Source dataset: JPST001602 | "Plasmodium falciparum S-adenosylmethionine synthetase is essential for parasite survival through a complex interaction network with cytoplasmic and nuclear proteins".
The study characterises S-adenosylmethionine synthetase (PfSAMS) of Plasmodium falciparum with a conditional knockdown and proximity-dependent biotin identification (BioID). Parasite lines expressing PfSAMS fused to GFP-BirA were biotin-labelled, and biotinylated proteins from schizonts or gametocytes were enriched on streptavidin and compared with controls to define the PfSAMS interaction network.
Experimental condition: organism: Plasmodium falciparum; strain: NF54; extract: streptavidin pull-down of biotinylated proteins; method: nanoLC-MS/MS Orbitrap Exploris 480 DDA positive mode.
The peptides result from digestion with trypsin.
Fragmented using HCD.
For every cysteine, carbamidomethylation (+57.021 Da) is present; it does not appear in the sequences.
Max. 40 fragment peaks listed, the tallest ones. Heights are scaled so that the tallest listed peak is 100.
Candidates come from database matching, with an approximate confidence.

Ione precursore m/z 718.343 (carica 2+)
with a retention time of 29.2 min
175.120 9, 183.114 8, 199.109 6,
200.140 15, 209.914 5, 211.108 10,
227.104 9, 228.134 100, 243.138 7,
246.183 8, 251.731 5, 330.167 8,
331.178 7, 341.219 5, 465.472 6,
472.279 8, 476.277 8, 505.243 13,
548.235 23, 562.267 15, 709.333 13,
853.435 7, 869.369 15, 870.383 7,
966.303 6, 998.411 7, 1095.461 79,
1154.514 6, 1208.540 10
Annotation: 505.243 = y4, 562.267 = y5, 709.333 = y6, 869.369 = y7, 998.411 = y8, 1095.461 = y9, 548.235 = y9^2, 1208.540 = y10, 228.134 = b2, 341.219 = b3, 211.108 = b2-NH3, 200.140 = a2, 199.109 = int PE-CO, 227.104 = int PE
Sequences that fit:
1. INIPECFGPCTK: high, 99%
Modified residues: only the fixed ones
Monoisotopic mass: 1434.6636 Da
Observed mass: 1434.671 Da